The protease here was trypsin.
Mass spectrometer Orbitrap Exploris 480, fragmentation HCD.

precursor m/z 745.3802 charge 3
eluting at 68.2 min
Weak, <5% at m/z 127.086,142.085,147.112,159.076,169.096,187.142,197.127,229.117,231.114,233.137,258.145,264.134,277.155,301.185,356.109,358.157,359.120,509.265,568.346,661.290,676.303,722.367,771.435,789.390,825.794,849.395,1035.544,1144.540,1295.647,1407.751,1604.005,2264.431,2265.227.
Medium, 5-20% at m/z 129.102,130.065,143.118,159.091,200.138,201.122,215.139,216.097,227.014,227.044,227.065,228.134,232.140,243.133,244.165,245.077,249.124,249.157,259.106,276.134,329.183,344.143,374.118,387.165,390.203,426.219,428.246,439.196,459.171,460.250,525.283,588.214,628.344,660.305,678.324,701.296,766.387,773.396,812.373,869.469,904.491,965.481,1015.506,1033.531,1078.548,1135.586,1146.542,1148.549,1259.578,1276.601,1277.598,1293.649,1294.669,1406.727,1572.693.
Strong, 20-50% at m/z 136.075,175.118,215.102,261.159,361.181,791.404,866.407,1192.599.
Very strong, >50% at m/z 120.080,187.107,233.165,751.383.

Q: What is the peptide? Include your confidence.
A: {"FLEFQYLTGGLVDPEVH[Carbamidomethyl]GR": 0.90}

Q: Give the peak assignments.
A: 120.080 -> immonium F; 136.075 -> immonium Y; 159.076 -> internal-TG; 175.118 -> y1; 187.107 -> internal-VD-CO; 187.142 -> internal-LT-CO; 197.127 -> internal-LT-H2O; 201.122 -> internal-EV-CO; 215.102 -> internal-VD; 215.139 -> internal-LT; 216.097 -> internal-TGG; 228.134 -> internal-GGL; 229.117 -> internal-EV; 232.140 -> y2; 233.165 -> a2; 243.133 -> internal-LE; 249.157 -> internal-YL-CO; 261.159 -> b2; 276.134 -> internal-FQ; 277.155 -> internal-YL; 329.183 -> internal-LTGG; 390.203 -> b3; 426.219 -> y3; 439.196 -> internal-FQY; 525.283 -> y4; 751.383 -> y6; 849.395 -> y7-NH3; 866.407 -> y7; 965.481 -> y8; 1078.548 -> y9; 1135.586 -> y10; 1192.599 -> y11; 1293.649 -> y12; 1406.727 -> y13